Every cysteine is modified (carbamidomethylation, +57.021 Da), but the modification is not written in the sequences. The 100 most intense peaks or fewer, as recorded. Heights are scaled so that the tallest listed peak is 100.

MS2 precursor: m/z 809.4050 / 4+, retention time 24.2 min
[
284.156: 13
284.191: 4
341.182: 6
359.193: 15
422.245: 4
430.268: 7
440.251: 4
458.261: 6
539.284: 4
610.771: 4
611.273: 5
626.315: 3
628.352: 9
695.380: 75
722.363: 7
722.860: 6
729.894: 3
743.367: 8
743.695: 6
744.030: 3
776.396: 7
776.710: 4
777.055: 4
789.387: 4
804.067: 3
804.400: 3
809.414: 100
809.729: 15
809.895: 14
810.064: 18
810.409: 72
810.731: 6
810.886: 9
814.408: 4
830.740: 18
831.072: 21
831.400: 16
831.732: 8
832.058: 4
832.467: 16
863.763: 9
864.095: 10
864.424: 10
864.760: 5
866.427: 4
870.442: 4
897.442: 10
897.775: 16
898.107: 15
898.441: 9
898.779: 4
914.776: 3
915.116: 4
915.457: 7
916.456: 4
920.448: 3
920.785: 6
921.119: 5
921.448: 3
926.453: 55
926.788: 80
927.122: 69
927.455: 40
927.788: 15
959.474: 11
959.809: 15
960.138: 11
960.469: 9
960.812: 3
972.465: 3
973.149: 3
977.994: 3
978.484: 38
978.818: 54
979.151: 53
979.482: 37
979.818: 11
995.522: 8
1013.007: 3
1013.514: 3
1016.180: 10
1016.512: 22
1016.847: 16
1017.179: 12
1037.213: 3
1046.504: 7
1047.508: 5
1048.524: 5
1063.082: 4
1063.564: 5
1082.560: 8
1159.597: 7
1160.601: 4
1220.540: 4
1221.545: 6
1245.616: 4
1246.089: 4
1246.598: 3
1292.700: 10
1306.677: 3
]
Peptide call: STLGVSTVYVGGRPSGSADHFLMTADKNPNR (very high)
Modified residues: none
Calculated monoisotopic mass: 3233.5888 Da
Precursor mass error: +0.7 ppm
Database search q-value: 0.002
From protein: NADH dehydrogenase I, G subunit (MXAN_2728, Q1D8S8)
Residues: 325-355
Species: Myxococcus xanthus
Order not fixed by the main ion series: S1-T2, Y9-D19, H20-F21, M23-T24, A25-D26, K27-R31
Fragment ions:
- 628.352: y_5
- 814.408: y_7
- 1046.504: y_9
- 1159.597: y_10
- 722.363: y_12^2
- 1245.616: y_23^2
- 830.740: y_23^3
- 863.763: y_24^3
- 897.442: y_25^3
- 926.453: y_26^3
- 959.474: y_27^3
- 978.484: y_28^3
- 1016.180: y_29^3
- 359.193: b_4
- 458.261: b_5
- 284.156: b_3-18
- 341.182: b_4-18
- 440.251: b_5-18
- 430.268: a_5
- 722.860: y_12^2 M+1
- 831.072: y_23^3 M+1
- 831.400: y_23^3 M+2
- 831.732: y_23^3 M+3
- 864.095: y_24^3 M+1
- 864.424: y_24^3 M+2
- 864.760: y_24^3 M+3
- 897.775: y_25^3 M+1
- 898.107: y_25^3 M+2
- 898.441: y_25^3 M+3
- 926.788: y_26^3 M+1
- 927.122: y_26^3 M+2
- 927.455: y_26^3 M+3
- 959.809: y_27^3 M+1
- 960.138: y_27^3 M+2
- 960.469: y_27^3 M+3
- 978.818: y_28^3 M+1
- 979.151: y_28^3 M+2
- 979.482: y_28^3 M+3
- 1016.512: y_29^3 M+1
- 1016.847: y_29^3 M+2
- 1017.179: y_29^3 M+3
- 1047.508: y_9 M+1
- 1160.601: y_10 M+1

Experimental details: Organism: Myxococcus xanthus. Digestion enzyme: trypsin. Fragmentation: HCD; instrument: Orbitrap Exploris 480.